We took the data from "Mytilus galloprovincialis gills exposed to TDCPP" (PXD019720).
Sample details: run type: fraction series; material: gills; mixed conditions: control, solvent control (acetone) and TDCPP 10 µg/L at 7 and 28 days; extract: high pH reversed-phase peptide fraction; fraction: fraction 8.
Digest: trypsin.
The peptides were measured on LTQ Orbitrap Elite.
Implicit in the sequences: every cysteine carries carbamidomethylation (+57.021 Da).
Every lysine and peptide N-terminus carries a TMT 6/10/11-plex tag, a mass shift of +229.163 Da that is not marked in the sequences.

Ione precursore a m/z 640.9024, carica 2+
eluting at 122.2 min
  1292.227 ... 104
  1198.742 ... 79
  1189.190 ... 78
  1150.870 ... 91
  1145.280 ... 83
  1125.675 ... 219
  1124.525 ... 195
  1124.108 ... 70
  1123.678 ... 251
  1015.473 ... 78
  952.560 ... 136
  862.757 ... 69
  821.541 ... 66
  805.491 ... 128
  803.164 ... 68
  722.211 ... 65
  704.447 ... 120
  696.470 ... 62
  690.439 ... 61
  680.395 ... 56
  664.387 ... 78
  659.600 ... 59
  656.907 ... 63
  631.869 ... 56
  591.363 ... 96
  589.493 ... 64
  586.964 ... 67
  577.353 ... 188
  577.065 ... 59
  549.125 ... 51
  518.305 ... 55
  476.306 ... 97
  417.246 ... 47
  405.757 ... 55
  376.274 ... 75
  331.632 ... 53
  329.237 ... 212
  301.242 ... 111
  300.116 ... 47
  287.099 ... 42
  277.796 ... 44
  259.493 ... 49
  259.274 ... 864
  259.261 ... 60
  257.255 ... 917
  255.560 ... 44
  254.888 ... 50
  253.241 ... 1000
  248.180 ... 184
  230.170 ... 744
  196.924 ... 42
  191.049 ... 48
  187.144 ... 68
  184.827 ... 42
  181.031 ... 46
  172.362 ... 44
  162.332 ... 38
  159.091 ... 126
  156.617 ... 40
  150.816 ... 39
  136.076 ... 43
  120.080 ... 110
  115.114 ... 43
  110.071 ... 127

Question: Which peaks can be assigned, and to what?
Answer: {"tag ion": 230.170, "b1+": 329.237, "b3+": 577.353, "y6+": 952.560, "y5+": 805.491, "y4+": 704.447, "a1+": 301.242, "immonium F": 120.080, "b2+": 476.306, "y3+": 591.363, "y1+": 376.274, "b4+": 690.439}

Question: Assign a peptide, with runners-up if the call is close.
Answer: VFTLTNK (very likely, 95%)

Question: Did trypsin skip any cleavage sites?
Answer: Zero.

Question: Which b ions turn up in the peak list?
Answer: b1, b2, b3 and b4.

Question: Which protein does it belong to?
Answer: WD repeat-containing protein 19 (MGAL_10B049765, A0A8B6GEE2), residues 4 to 10 (not unique: other genes encoding it, 1).

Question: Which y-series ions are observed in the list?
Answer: y1, y3, y4, y5 and y6.